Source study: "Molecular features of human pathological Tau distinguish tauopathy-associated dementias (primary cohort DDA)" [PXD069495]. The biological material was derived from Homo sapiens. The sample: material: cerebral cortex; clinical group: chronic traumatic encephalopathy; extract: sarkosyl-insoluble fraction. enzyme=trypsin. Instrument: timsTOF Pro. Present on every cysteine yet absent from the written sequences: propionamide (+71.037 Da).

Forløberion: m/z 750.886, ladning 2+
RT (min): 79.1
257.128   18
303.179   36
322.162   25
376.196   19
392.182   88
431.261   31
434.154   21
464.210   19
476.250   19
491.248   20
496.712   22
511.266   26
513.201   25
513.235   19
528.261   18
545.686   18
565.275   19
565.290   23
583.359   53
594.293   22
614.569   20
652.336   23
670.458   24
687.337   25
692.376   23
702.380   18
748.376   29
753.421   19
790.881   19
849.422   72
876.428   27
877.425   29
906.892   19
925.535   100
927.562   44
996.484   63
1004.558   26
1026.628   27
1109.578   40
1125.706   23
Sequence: YDLLFTNSPFQR
Match confidence: 0.80
Could also be: none in contention
Measured neutral mass: 1499.757 Da
Annotation:
257.128   18 [none]
303.179   36 [y2]
322.162   25 [none]
376.196   19 [none]
392.182   88 [b3]
431.261   31 [none]
434.154   21 [none]
464.210   19 [none]
476.250   19 [LFTN internal]
491.248   20 [none]
496.712   22 [none]
511.266   26 [none]
513.201   25 [none]
513.235   19 [none]
528.261   18 [none]
545.686   18 [none]
565.275   19 [none]
565.290   23 [none]
583.359   53 [none]
594.293   22 [none]
614.569   20 [none]
652.336   23 [b5]
670.458   24 [none]
687.337   25 [none]
692.376   23 [none]
702.380   18 [none]
748.376   29 [y6]
753.421   19 [none]
790.881   19 [none]
849.422   72 [y7]
876.428   27 [none]
877.425   29 [none]
906.892   19 [none]
925.535   100 [none]
927.562   44 [none]
996.484   63 [y8]
1004.558   26 [none]
1026.628   27 [none]
1109.578   40 [y9]
1125.706   23 [none]